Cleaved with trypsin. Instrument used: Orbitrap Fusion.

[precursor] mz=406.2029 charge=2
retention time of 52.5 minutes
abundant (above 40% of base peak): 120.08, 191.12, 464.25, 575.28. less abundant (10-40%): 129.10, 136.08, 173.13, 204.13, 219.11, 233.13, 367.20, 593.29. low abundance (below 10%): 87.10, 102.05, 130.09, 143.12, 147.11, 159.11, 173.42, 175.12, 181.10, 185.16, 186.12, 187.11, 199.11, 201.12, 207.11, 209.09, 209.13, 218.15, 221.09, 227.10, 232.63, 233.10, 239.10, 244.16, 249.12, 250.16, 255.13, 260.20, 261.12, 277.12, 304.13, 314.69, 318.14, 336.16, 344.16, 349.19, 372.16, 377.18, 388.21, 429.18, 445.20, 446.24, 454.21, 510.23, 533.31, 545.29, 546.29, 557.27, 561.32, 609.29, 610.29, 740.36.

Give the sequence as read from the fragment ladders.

The precursor is at m/z 406.2029, its charge is 2+, and its neutral mass is 810.391 Da.

y ions: C-terminus first, starting mass water plus a proton (19.018):
y1 147.11: +128.09 = K
y2 204.13: +57.02 = G
y3 367.20: +163.07 = Y
y4 464.25: +97.05 = P
y5 593.29: +129.04 = E
y6 740.36: +147.07 = F
Step from the final y ion to the whole peptide (MH+): 71.04 = A

Sequence matched: AFEPYGK (theoretical mass 810.391 Da).

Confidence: 0.99
Peak identities: 102.05 is E immonium, 120.08 is F immonium, 129.10 is y1-H2O, 130.09 is y1-NH3, 136.08 is Y immonium, 147.11 is y1, 186.12 is y2-H2O, 187.11 is y2-NH3, 191.12 is a2, 199.11 is internal EP-CO, 204.13 is y2, 209.09 is internal EP-H2O, 219.11 is b2, 221.09 is internal YG, 227.10 is internal EP, 232.63 is y4++, 233.13 is internal PY-CO, 249.12 is internal FE-CO, 261.12 is internal PY, 277.12 is internal FE, 318.14 is internal PYG, 349.19 is y3-H2O, 367.20 is y3, 446.24 is y4-H2O, 464.25 is y4, 575.28 is y5-H2O, 593.29 is y5, 740.36 is y6